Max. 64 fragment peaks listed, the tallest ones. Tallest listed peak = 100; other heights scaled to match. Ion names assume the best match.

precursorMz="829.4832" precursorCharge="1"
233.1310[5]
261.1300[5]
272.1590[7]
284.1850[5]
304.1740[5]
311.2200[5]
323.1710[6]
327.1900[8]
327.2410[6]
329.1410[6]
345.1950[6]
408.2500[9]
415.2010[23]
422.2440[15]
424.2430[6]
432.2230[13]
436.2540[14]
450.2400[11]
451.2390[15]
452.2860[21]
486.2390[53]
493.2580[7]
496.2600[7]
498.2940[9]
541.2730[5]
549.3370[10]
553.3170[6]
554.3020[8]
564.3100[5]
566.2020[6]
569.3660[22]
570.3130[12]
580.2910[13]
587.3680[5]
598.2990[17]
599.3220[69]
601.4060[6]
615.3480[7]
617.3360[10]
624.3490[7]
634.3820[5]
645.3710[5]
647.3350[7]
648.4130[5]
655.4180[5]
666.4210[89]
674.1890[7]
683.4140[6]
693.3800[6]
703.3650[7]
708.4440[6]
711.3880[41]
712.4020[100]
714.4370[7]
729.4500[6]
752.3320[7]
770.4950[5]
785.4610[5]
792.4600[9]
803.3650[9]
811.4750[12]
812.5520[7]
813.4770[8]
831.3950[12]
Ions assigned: y6 = 569.3660 | y7 +P = 666.4210 | b2 +YP = 261.1300 | b4 +PG = 415.2010 | b5 +A = 486.2390 | b6 +I = 599.3220 | b7 +L = 712.4020 | a2 = 233.1310 | parent-H2O = 811.4750 | int(PPGA) = 323.1710 | int(PPGAI) = 436.2540 | int(PGAIL) = 452.2860 | int(PPGAIL) = 549.3370
Interpretation: YPPGAILV, 99%
Calculated mass: 828.4745 Da
Precursor mass error: +1.7 ppm
Explained intensity: 51%
Bond coverage: 6 of 7
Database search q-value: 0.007
Protein match: Putative ATP-dependent RNA helicase DHX57 (DHX57, Q6P158)
Residues: 845-852
Species: Homo sapiens
Observed mass: 828.476 Da

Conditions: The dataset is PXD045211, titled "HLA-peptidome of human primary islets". Sample species: Homo sapiens. Experimental condition: material: pancreatic islets; clinical group: non-diabetic donor; treatment: none (untreated); extract: HLA class I-bound peptides (W6/32 immunoprecipitation). Peptides analyzed as is, no protease digest. These spectra were measured on timsTOF SCP.